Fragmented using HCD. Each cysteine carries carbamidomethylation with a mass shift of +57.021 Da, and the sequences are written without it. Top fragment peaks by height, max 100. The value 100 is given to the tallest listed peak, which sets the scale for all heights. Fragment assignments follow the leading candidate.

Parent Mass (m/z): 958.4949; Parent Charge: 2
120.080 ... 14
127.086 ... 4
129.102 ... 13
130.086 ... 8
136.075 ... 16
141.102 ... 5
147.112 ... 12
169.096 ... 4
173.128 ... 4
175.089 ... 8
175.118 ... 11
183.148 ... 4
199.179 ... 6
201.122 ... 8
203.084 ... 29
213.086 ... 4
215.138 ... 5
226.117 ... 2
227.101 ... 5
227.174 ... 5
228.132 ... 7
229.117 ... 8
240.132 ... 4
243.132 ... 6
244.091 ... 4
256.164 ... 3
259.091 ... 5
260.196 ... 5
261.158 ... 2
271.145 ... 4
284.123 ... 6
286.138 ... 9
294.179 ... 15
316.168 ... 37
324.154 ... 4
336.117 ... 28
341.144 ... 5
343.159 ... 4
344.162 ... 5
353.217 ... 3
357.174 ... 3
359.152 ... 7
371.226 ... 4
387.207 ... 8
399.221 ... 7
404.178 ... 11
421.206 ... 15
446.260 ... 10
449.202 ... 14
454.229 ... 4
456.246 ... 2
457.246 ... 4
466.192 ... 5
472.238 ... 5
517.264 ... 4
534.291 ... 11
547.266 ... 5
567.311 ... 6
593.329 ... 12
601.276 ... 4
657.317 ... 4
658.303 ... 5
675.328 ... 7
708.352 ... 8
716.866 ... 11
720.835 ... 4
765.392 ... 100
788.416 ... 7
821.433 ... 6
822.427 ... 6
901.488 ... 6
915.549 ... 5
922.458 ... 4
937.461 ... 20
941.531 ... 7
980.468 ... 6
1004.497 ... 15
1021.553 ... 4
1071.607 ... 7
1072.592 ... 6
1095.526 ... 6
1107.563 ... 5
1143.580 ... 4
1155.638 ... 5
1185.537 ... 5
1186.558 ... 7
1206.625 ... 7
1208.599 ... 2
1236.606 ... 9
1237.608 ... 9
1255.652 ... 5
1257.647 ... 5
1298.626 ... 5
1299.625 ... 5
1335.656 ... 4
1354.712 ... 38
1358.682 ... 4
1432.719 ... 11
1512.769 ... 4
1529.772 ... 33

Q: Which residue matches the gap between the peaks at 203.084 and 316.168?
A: They sit 113.084 apart, and that matches leucine or isoleucine (L/I) (residue mass 113.084).

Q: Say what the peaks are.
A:
147.112: y1
294.179: y2
593.329: y5
708.352: y6
821.433: y7
1021.553: y9
1206.625: y11
1335.656: y12
1432.719: y13
716.866: y13^2+
1529.772: y14
765.392: y14^2+
203.084: b2
316.168: b3
387.207: b4
129.102: y1-18
130.086: y1-17
1512.769: y14-17
175.089: a2
284.123: internal-PEG
286.138: internal-LDG
324.154: internal-PPE
399.221: internal-LDGL
120.080: immonium F

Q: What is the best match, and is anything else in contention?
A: AMLAPPEGQTVLDGLEFK (confidence 0.99)

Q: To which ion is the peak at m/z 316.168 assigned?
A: That peak, m/z 316.168, is b3: the first 3 residues (AML), charge 1+.

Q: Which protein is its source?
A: Structural maintenance of chromosomes protein 2 (SMC2, O95347), residues 1054 to 1071.

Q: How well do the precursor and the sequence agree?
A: Theoretical m/z = 958.4953, thus error = -0.4 ppm.

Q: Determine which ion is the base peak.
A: The peak at m/z 765.392 belongs to y14^2+, i.e. the last 14 residues (PPEGQTVLDGLEFK), charge 2+.